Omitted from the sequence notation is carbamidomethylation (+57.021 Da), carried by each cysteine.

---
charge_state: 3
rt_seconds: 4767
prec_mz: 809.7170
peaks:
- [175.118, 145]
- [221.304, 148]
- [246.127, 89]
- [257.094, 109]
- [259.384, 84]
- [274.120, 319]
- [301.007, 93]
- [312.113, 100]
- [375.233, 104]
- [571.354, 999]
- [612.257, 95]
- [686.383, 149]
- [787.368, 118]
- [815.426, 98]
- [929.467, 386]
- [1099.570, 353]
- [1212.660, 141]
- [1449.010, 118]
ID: LCPAPCEGACVLGINEDPVSIR
Est. probability: 90%
Other candidates: none found
PTMs: only the fixed ones
Elemental formula: C101H167N29O34S3
Monoisotopic mass: 2426.1392 Da
Bond coverage: 9 of 21
Taxon: Nitrospira moscoviensis
Measured neutral mass: 2426.129 Da
Fragment matches: 175.118: y1, 246.127: a2, 274.120: b2, 375.233: y3, 571.354: y5, 686.383: y6, 815.426: y7, 929.467: y8, 1099.570: y10, 1212.660: y11

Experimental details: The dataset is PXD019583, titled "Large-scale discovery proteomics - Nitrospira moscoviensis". Source species: Nitrospira moscoviensis. Experimental condition: run type: fraction series; strain: M-1; genome: NZ_CP011801.1; material: cells; medium: NOB mineral salts medium with nitrite; setting: membrane bioreactor, steady state; extract: soluble protein fraction, high pH reversed-phase fractionated; fraction: high pH fraction 5. The digesting enzyme was trypsin. Spectra from Q Exactive.